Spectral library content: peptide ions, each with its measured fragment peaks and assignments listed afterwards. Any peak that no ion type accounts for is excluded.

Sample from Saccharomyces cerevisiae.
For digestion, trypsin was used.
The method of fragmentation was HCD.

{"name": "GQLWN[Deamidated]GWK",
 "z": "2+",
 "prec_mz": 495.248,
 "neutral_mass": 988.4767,
 "mz": [101.072, 129.103, 130.087, 147.113, 159.092, 169.062, 186.088, 333.193, 390.217, 505.242, 691.326, 804.411],
 "intensity": [271, 492, 232, 630, 765, 514, 916, 177, 242, 1000, 465, 236],
 "annotation": ["imm Q", "y1-H2O", "y1-NH3", "y1", "imm W", "b2-NH3", "b2", "y2", "y3", "y4", "y5", "y6"]}
Posterior probability: 99%

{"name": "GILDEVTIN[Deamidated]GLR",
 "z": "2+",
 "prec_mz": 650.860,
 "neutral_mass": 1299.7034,
 "mz": [102.056, 143.118, 171.114, 175.120, 345.226, 358.163, 443.229, 460.250, 573.334, 674.391, 773.452, 902.500, 938.501, 1017.514, 1130.608],
 "intensity": [212, 910, 525, 343, 642, 305, 180, 722, 295, 886, 1000, 483, 185, 962, 443],
 "annotation": ["imm E", "a2", "b2", "y1", "y3", "internal LDE", "y4-NH3", "y4", "y5", "y6", "y7", "y8", "b9-H2O", "y9", "y10"]}
Posterior probability: 99%

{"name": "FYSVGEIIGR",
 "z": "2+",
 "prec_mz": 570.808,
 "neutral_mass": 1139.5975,
 "mz": [102.055, 120.081, 136.076, 158.094, 175.120, 199.181, 227.178, 232.143, 283.145, 311.139, 380.161, 458.312, 587.357, 644.377, 743.440, 830.475, 993.540],
 "intensity": [95, 1000, 830, 54, 269, 424, 59, 59, 511, 127, 89, 75, 56, 520, 209, 807, 149],
 "annotation": ["imm E", "imm F", "imm Y", "y1-NH3", "y1", "internal II-CO", "internal II", "y2", "a2", "b2", "b3-H2O", "y4", "y5", "y6", "y7", "y8", "y9"]}
Posterior probability: 99%

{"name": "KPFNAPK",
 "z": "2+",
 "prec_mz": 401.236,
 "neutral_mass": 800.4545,
 "mz": [101.109, 120.081, 129.103, 130.087, 147.114, 244.167, 359.174, 429.250, 430.213, 558.303, 576.309, 673.369],
 "intensity": [144, 438, 911, 371, 371, 156, 166, 159, 379, 205, 256, 1000],
 "annotation": ["a1", "imm F", "y1-H2O", "y1-NH3", "y1", "y2", "internal PFN", "y4", "internal PFNA", "b5", "y5", "y6"]}
Posterior probability: 99%

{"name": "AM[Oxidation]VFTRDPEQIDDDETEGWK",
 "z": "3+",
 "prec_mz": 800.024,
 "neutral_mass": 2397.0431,
 "mz": [101.071, 102.055, 120.082, 129.103, 130.087, 147.114, 155.083, 159.093, 219.081, 318.151, 333.196, 355.164, 390.215, 519.263, 520.256, 620.312, 749.351, 837.407, 864.385, 916.903, 967.437, 979.411, 999.506, 1040.965, 1063.491, 1090.506, 1094.436, 1191.541, 1207.528, 1561.687],
 "intensity": [223, 95, 83, 254, 116, 267, 288, 234, 1000, 207, 156, 89, 291, 74, 137, 274, 102, 142, 222, 114, 119, 252, 147, 377, 277, 599, 743, 144, 306, 145],
 "annotation": ["imm Q", "imm E", "imm F", "y1-H2O", "y1-NH3", "y1", "b2-CH4SO", "imm W", "b2", "b3", "y2", "internal PEQ", "y3", "y4", "internal FTRD", "y5", "y6", "b7", "y7", "y15^2+", "y16^2+", "y8", "b9-CH4SO", "y17^2+", "b9", "y18^2+", "y9", "b10", "y10", "y13"]}
Posterior probability: 99%